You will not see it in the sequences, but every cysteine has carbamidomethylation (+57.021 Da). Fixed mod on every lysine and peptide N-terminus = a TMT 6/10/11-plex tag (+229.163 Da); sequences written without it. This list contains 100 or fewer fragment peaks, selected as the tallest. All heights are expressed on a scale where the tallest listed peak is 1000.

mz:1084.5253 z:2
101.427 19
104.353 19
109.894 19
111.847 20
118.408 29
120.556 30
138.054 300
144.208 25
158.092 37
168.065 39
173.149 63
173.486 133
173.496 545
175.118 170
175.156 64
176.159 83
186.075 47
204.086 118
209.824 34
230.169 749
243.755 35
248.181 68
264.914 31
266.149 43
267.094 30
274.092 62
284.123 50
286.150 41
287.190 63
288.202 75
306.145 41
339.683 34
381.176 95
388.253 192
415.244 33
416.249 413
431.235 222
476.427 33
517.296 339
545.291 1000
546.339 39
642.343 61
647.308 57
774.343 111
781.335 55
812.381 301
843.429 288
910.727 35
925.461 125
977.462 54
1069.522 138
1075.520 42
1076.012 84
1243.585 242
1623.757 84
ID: WEPPADSSPEPVSEGAQR, probability 99%
Modifications: only the fixed ones | Monoisotopic mass: 2167.0385 Da | Error: -1.1 ppm | Bond coverage: 9 of 17 | Order taken from the database: P4-D6, P9-E10, P11-V12, S13-E14, G15-Q17
Annotated peaks:
- b2, 545.291
- whole tag, 230.169
- b1, 416.249
- a2, 517.296
- y16++, 812.381
- y8, 843.429
- y12, 1243.585
- y4, 431.235
- a1, 388.253
- y1, 175.118
- y10, 1069.522
- b6, 925.461
- internal-PPAD, 381.176
- precursor-NH3++, 1076.012
- y16, 1623.757
- b3, 642.343
- y6, 647.308
- internal-PAD, 284.123
- internal-PPA, 266.149
- precursor-H2O++, 1075.520
- y2-NH3, 286.150
- y1-NH3, 158.092

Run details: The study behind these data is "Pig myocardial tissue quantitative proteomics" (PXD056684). The sample was taken from Sus scrofa domesticus. Recorded for this sample: strain: Large White; material: myocardial tissue. The enzyme used for digestion was trypsin. Instrument and fragmentation method: Orbitrap Fusion, HCD.